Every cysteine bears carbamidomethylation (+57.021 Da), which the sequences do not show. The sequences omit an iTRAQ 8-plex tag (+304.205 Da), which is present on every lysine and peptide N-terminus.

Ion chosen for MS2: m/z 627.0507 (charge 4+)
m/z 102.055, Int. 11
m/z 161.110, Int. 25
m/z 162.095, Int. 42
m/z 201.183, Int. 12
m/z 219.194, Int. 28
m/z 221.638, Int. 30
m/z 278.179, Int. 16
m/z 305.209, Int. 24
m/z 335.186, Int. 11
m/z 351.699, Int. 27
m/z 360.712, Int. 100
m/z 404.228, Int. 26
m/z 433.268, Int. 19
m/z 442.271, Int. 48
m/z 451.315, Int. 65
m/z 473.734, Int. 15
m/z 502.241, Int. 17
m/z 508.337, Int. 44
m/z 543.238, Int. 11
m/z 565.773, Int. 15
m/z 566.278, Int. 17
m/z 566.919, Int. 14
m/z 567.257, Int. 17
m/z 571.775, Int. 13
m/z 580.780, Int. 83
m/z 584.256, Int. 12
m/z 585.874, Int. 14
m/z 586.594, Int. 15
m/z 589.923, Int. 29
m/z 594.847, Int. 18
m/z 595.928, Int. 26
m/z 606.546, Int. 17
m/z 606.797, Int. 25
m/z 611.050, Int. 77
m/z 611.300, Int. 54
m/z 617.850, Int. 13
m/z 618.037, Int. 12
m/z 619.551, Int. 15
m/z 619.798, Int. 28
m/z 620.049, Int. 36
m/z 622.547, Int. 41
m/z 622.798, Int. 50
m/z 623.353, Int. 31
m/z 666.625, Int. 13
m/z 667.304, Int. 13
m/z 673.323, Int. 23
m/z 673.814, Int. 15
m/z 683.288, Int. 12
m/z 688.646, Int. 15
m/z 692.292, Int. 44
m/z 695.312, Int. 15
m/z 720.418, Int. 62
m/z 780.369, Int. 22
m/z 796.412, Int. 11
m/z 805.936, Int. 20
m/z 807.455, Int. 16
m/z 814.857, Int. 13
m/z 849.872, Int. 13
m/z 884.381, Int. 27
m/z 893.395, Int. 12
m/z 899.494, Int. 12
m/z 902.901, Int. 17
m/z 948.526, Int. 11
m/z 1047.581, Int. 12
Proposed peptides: {"HLM[+15.9949]EDGLGGDPFASPDGK + a calcium ion in place of two protons (+37.947 Da) (site open)": "90%"}
Species: Phaeodactylum tricornutum
Measured neutral mass: 2504.174 Da
Marked peaks: 360.712 (y4++); 611.050 (precursor-CH4SO++++); 451.315 (y1); 720.418 (y4); 611.300 (precursor-CH4SO++++ M+1); 622.798 (precursor-NH3++++); 442.271 (b1); 692.292 (b10++); 508.337 (y2); 622.547 (precursor-H2O++++); 221.638 (b1++); 351.699 (b3++); 884.381 (b14-H2O++); 404.228 (y5++); 606.797 (b9-H2O++); 305.209 (intact tag); 780.369 (y13++); 502.241 (b6++); 278.179 (b2++); 807.455 (y5); 695.312 (y11++); 473.734 (b5++); 849.872 (b13++); 893.395 (b14++); 683.288 (b10-H2O++); 102.055 (immonium E)

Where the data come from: The sample under study is from Phaeodactylum tricornutum. Conditions of this sample: material: cells. Protease for the digest: trypsin. The mass spectrometer was LTQ Orbitrap Velos.